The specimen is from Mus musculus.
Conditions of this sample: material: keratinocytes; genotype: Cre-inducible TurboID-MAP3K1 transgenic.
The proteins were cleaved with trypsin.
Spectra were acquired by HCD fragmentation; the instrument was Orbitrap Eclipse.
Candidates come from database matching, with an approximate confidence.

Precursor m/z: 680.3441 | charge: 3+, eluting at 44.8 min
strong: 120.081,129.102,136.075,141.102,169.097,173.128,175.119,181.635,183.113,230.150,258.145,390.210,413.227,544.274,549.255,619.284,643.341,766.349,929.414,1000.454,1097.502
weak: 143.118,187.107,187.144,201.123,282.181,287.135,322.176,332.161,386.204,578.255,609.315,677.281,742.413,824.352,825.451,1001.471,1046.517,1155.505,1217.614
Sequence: [+57.0215]-TVTNAVVTVPAYFNDSQR (prob. 70%)
Ion assignments: y_1 at 175.12 | y_3 at 390.21 | y_5 at 619.28 | y_6 at 766.35 | y_7 at 929.41 | y_8 at 1000.45 | y_9 at 1097.50 | y_9^2+ at 549.26 | b_2 at 258.15 | b_5 at 544.27 | b_6 at 643.34 | b_7 at 742.41 | b_8-H2O at 825.45 | a_2 at 230.15 | internal PA-CO at 141.10 | internal PA at 169.10 | internal VT-CO at 173.13 | internal VT-H2O at 183.11 | internal VT at 201.12 | internal TNA at 287.14 | internal PAY at 332.16 | internal VTNA at 386.20 | imm F at 120.08 | imm Y at 136.08